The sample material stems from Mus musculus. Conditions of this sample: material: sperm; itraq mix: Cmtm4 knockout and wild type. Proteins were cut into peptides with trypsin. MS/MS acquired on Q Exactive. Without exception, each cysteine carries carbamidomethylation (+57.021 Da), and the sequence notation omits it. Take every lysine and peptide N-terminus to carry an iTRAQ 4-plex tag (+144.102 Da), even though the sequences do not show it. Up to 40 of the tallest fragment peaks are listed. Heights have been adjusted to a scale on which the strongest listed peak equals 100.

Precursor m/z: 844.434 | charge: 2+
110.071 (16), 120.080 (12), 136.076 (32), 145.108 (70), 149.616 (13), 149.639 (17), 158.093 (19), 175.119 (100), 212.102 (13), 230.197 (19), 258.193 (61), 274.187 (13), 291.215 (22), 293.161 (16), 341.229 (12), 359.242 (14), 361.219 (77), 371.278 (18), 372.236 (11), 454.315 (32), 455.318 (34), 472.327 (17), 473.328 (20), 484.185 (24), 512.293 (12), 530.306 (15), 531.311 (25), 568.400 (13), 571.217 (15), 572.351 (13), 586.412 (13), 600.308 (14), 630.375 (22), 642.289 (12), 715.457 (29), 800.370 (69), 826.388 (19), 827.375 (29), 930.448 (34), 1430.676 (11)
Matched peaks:
136.076	Imm-Y
145.108	intact tag
158.093	y1-NH3
175.119	y1
230.197	a1
258.193	b1
341.229	b2-H2O
359.242	b2
572.351	b4
930.448	y7
1430.676	y12
Possible sequences:
#1 LTVNADVGYYSWR (prob. 90%)
Mods: only the fixed ones
Calculated mass: 1686.8488 Da
Intensity explained: 37%
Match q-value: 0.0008
Protein: START domain-containing protein 10 (Stard10, Q9JMD3)
Residues: 108-120
Measured neutral mass: 1686.853 Da
Residues whose order the peaks leave open: V3-N4, A5-D6, V7-W12